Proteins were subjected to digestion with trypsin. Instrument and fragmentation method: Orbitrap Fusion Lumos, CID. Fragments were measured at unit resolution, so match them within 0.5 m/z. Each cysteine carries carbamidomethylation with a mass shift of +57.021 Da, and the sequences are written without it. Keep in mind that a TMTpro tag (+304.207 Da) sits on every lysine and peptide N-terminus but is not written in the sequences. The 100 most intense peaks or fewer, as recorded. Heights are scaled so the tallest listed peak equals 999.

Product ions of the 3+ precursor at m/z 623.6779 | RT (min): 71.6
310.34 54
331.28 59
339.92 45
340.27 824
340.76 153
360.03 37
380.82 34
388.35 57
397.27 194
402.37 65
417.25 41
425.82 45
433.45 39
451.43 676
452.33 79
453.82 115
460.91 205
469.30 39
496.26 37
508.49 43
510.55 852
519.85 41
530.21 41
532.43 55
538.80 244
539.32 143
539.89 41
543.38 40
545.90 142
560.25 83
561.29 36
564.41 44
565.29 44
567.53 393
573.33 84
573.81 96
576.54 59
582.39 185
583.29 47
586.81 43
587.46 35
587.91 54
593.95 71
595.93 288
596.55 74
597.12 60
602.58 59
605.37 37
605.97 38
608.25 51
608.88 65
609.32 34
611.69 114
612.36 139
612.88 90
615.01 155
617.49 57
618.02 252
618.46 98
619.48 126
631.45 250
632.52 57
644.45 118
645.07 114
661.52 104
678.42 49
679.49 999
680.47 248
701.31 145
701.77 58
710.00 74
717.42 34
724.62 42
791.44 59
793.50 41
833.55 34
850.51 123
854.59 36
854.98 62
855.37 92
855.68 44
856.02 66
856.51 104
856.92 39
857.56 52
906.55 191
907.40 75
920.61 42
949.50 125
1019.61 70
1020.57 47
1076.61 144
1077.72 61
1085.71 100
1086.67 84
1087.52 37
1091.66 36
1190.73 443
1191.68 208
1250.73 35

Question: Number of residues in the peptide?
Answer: Its length is 11 residues.

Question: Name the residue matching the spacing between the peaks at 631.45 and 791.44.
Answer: Observed 159.99, residue mass 160.03, matched to cysteine (C) with carbamidomethylation.

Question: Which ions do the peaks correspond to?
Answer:
451.43 y1
582.39 y2
679.49 y3
340.27 y3^2+
793.50 y4
397.27 y4^2+
850.51 y5
425.82 y5^2+
532.43 b2
631.45 b3
791.44 b4
906.55 b5
453.82 b5^2+
1019.61 b6
510.55 b6^2+
1076.61 b7
538.80 b7^2+
1190.73 b8
595.93 b8^2+
644.45 b9^2+
564.41 y2-H2O
661.52 y3-H2O
618.02 precursor-H2O^3+
452.33 y1 M+1
583.29 y2 M+1
632.52 b3 M+1
680.47 y3 M+1
907.40 b5 M+1
1020.57 b6 M+1
1077.72 b7 M+1
1191.68 b8 M+1

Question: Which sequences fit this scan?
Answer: {"QVVCDLGNPMK": "99%"}

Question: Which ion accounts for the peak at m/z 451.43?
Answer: The peak at m/z 451.43 is assigned to y1, which represents the last residue (K), charge 1+.